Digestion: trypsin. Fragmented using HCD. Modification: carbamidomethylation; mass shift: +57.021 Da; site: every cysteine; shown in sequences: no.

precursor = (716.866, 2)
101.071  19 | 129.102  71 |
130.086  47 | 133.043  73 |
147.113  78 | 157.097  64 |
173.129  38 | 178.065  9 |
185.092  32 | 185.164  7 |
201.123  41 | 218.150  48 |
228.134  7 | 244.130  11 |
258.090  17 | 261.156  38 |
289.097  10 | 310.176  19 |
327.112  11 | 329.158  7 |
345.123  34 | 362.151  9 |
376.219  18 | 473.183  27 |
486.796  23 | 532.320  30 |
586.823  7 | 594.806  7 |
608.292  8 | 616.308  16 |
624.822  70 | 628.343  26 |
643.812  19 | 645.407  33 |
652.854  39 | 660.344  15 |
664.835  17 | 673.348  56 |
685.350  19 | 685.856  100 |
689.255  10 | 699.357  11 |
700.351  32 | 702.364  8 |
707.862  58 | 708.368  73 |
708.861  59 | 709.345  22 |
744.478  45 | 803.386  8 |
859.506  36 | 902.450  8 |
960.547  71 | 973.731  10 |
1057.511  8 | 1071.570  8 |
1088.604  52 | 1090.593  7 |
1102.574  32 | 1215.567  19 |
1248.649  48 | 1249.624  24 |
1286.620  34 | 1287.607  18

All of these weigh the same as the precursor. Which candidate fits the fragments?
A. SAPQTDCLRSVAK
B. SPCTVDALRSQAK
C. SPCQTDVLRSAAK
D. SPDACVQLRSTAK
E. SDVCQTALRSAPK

Answer C: SPCQTDVLRSAAK. Matching the b and y ions to the spectrum gives 7 for A, 12 for B, 21 for C, 10 for D and 4 for E.

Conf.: 99%
Marked peaks: Imm-Q (101.071) | y1-18 (129.102) | y1-17 (130.086) | Imm-C(cam) (133.043) | y1 (147.113) | a2 (157.097) | b2 (185.092) | y2-17 (201.123) | y2 (218.150) | int PC (258.090) | int CQ (289.097) | b3-18 (327.112) | b3 (345.123) | y4 (376.219) | b4 (473.183) | y5 (532.320) | b11^2+ (608.292) | y11-17^2+ (616.308) | y11^2+ (624.822) | b12^2+ (643.812) | y6 (645.407) | y12-17^2+ (664.835) | y12^2+ (673.348) | b6 (689.255) | p-18^2+ (707.862) | p-18^2+ iso1 (708.368) | y7 (744.478) | y8 (859.506) | y9 (960.547) | b9 (1057.511) | y10-17 (1071.570) | y10 (1088.604) | b11 (1215.567) | y11 (1248.649) | b12 (1286.620)